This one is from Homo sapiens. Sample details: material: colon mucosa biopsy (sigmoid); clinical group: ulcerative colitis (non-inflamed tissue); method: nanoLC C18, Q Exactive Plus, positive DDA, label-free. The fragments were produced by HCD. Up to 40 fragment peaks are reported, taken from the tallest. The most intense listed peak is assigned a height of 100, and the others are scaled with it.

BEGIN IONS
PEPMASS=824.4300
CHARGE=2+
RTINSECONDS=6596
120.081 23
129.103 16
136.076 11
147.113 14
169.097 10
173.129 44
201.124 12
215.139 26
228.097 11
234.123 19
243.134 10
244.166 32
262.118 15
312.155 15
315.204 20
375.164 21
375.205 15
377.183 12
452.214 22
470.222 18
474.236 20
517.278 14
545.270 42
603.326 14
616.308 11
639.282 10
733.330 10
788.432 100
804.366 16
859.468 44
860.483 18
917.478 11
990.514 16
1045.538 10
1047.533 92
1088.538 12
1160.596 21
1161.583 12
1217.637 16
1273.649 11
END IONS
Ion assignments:
147.113 y1 +K
244.166 y2 +P
315.204 y3 +A
788.432 y8
859.468 y9 +A
990.514 y10 +M
1047.533 y11 +G
1217.637 y13 +GI
243.134 b2 +EL
129.103 y1-H2O
312.155 b3-H2O
470.222 b5-H2O
215.139 a2
169.097 int AP
173.129 int LS-CO
201.124 int LS
375.164 int PGGY
377.183 int GGYV
474.236 int PGGYV
545.270 int PGGYVA
136.076 Y immonium
Putative peptide: ELSTGIGMAPGGYVAPK [confident, 99%]
Modified residues: none
Elemental formula: C73H118N18O23S
Matched intensity: 68%
Backbone bonds with an ion: 9 of 16
Organism: Homo sapiens
Observed mass: 1646.845 Da
Residues whose order the peaks leave open: E1-L2, S3-T4, G5-I6, P10-V14